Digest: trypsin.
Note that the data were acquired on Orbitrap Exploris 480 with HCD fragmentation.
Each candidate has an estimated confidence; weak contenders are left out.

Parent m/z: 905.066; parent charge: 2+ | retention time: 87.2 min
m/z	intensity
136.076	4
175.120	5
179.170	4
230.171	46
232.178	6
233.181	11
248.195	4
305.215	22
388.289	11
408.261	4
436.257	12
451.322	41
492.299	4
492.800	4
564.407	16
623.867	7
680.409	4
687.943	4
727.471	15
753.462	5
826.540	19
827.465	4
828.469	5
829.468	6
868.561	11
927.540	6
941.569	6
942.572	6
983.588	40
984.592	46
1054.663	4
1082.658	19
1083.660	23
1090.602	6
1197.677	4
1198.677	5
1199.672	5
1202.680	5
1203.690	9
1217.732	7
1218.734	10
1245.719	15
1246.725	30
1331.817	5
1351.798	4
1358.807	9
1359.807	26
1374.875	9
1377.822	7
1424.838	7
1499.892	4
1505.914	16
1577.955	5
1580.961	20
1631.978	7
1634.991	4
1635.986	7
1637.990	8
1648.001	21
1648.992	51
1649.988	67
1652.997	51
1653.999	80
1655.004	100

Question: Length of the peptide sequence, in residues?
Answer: The peptide has 7 residues.

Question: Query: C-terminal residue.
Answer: K (lysine).

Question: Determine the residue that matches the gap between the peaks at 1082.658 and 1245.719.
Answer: It works out to 163.061, which fits tyrosine (Y) (residue mass 163.063).

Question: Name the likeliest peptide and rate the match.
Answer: (+304.21)-MK(+304.21)DVYLK(+304.21), probability 99%

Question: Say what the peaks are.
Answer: [(451.322, "y1+ +K(+304.21)"), (564.407, "y2+ +L"), (727.471, "y3+ +Y"), (826.540, "y4+ +V"), (941.569, "y5+ +D"), (436.257, "b1+ +(+304.21)-M"), (868.561, "b2+ +K(+304.21)"), (983.588, "b3+ +D"), (1082.658, "b4+ +V"), (1245.719, "b5+ +Y"), (1358.807, "b6+ +L"), (408.261, "a1+"), (1054.663, "a4+"), (1217.732, "a5+"), (136.076, "imm(Y)"), (305.215, "tag ion"), (942.572, "y5+ isotope"), (984.592, "b3+ isotope"), (1083.660, "b4+ isotope"), (1218.734, "a5+ isotope")]

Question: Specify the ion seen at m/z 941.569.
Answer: At m/z 941.569 the ion is y5+, which denotes the last 5 residues (DVYLK), charge 1+.

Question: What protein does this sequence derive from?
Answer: Formin-binding protein 1 (Fnbp1, Q80TY0), residues 437 to 443.

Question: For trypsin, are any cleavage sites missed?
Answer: Count: 1. Location: after K2.

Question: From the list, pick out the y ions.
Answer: y1, y2, y3, y4 and y5.